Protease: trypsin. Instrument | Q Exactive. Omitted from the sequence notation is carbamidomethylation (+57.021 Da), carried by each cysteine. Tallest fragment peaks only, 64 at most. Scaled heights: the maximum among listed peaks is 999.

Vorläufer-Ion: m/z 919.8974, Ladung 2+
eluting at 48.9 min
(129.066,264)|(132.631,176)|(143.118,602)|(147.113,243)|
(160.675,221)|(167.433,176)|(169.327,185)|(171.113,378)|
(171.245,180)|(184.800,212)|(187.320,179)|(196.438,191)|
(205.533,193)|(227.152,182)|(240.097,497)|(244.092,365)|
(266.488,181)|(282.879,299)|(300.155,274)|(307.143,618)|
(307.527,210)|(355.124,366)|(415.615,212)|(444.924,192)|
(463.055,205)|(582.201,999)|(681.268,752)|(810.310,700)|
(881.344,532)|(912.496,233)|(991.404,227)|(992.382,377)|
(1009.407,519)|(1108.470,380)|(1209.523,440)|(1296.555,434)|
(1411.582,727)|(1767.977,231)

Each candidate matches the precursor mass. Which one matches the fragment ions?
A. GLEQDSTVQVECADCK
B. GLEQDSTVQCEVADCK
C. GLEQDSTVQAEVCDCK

C, peptide GLEQDSTVQAEVCDCK. b and y ions with a match: 10 for A, 10 for B and 13 for C.

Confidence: firm
Ions assigned:
ion	m/z
y4	582.201
y5	681.268
y12	1411.582
y6	810.310
y2	307.143
a2	143.118
y7	881.344
y8	1009.407
y10	1209.523
y11	1296.555
y9	1108.470
b2	171.113
y8-17	992.382
int QD	244.092
b3	300.155
y1	147.113
y8-18	991.404